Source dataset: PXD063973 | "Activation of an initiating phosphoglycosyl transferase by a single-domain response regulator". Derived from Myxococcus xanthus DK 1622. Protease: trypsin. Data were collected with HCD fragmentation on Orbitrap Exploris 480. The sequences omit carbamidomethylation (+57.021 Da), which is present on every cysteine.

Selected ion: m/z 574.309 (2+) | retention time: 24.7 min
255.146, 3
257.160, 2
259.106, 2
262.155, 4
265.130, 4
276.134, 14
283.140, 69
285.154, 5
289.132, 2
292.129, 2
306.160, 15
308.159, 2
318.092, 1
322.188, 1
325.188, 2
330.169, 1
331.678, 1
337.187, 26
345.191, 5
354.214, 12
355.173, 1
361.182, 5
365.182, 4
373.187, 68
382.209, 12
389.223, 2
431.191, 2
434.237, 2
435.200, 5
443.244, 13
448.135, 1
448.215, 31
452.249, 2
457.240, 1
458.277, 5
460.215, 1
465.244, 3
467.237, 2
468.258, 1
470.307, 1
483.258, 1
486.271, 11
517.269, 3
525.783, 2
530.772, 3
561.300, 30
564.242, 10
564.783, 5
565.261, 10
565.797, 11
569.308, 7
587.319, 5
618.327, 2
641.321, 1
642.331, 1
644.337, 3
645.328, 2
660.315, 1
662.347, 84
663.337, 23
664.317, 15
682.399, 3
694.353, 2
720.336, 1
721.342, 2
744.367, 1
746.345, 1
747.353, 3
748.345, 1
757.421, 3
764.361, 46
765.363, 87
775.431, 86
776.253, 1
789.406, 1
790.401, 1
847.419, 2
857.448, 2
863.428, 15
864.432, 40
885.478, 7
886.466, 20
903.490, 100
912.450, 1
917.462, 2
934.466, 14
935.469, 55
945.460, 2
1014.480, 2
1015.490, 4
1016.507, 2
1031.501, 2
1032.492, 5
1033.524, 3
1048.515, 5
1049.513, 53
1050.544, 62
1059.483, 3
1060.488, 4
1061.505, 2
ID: PFQLTISEGR (99%)
Mods: none; Chemical formula: C51H82N14O16; Cleavages seen: 7 of 9; Protein match: FHA domain protein (MXAN_1361, Q1DCK5); Protein positions: 2-11; Stretches of unproven order: E8-R10
Annotated peaks: {"276.134": "FQ internal", "330.169": "ISE internal", "331.678": "y6(2+)", "345.191": "a3", "355.173": "b3-18", "361.182": "y3", "373.187": "b3", "431.191": "y4-17", "443.244": "y8-18(2+)", "448.215": "y4", "452.249": "y8(2+)", "458.277": "a4", "468.258": "b4-18", "486.271": "b4", "517.269": "y9-17(2+)", "525.783": "y9(2+)", "561.300": "y5", "565.797": "parent-17(2+)", "569.308": "b5-18", "587.319": "b5", "644.337": "y6-18", "662.347": "y6", "682.399": "b6-18", "757.421": "y7-18", "775.431": "y7", "885.478": "y8-18", "886.466": "y8-17", "903.490": "y8", "1033.524": "y9-17"}